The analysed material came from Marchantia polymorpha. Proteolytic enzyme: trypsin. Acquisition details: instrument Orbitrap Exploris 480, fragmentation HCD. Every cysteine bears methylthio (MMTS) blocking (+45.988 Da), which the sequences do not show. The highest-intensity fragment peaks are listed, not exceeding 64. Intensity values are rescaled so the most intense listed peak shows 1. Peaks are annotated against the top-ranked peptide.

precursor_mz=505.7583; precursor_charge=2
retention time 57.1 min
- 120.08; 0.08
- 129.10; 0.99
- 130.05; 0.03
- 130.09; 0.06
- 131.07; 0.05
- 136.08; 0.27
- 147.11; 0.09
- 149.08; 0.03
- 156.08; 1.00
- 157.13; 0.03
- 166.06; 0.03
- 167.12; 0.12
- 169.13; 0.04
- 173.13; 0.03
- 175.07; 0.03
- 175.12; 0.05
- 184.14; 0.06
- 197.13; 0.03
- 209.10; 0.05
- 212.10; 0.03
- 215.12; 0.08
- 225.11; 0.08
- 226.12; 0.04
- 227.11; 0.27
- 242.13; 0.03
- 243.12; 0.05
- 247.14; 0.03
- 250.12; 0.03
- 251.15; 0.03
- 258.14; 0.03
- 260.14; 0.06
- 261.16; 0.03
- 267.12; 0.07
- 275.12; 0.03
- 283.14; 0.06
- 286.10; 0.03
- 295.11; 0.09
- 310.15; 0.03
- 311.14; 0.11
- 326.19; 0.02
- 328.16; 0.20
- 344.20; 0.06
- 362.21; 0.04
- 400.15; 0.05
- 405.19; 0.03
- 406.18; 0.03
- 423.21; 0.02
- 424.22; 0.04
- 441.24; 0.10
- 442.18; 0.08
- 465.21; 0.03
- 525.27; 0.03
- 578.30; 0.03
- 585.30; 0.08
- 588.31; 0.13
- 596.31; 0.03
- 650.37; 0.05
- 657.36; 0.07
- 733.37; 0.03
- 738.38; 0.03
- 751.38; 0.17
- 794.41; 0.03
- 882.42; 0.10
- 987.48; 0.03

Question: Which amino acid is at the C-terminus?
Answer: Histidine, H.

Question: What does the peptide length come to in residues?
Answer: 8 residues long.

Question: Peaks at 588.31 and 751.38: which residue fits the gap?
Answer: Delta = 163.07; match: tyrosine (Y) (residue mass 163.06).

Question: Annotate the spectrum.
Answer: 156.08 y1 +H, 227.11 y2 +A, 328.16 y3 +T, 441.24 y4 +L, 588.31 y5 +F, 751.38 y6 +Y, 882.42 y7 +M, 260.14 b2 +KM, 423.21 b3 +Y, 209.10 y2-18, 310.15 y3-18, 733.37 y6-18, 242.13 b2-18, 243.12 b2-17, 405.19 b3-18, 406.18 b3-17, 261.16 internal FL, 267.12 internal MY-28, 283.14 internal YF-28, 295.11 internal MY, 311.14 internal YF, 344.20 internal FLT-18, 362.21 internal FLT, 424.22 internal YFL, 442.18 internal MYF, 120.08 imm(F), 136.08 imm(Y)

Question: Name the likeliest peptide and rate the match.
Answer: KMYFLTAH
Match probability: 99%